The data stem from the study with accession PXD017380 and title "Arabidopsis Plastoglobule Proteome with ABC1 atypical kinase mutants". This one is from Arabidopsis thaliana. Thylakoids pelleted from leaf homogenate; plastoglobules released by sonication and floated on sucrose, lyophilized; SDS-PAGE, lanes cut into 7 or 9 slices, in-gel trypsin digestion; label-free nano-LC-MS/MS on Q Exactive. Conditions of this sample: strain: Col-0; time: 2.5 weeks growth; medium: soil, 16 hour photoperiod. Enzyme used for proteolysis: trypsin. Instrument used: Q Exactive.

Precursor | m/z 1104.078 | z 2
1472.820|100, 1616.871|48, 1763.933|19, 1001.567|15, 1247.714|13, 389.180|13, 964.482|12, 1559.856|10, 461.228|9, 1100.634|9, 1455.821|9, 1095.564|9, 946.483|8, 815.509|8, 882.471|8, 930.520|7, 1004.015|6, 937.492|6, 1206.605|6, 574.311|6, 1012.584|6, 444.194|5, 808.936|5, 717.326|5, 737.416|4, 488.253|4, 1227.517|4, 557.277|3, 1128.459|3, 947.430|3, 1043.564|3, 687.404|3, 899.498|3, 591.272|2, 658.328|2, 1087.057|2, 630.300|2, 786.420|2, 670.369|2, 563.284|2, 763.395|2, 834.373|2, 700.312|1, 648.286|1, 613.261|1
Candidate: SLDQFGSPQFVADKLINAEK
Estimated probability: 0.99
Could also be: nothing close
Mods: none
Chemical formula: C99H155N25O32
Theoretical neutral mass: 2206.1270 Da
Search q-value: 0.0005
Observed mass: 2206.141 Da
Stretches of unproven order: S1-L2, P8-Q9, N17-K20
Peak assignments: 389.180 [internal-FGSP], 461.228 [y_4], 563.284 [a_5], 574.311 [y_5], 591.272 [b_5], 630.300 [b_6-H2O], 670.369 [y_6-NH3], 687.404 [y_6], 717.326 [b_7-H2O], 808.936 [y_15(2+)], 815.509 [y_7], 882.471 [y_16(2+)], 930.520 [y_8], 937.492 [y_17-H2O(2+)], 946.483 [y_17(2+)], 1001.567 [y_9], 1004.015 [y_18(2+)], 1095.564 [p-NH3(2+)], 1100.634 [y_10], 1247.714 [y_11], 1472.820 [y_13], 1559.856 [y_14], 1616.871 [y_15], 1763.933 [y_16]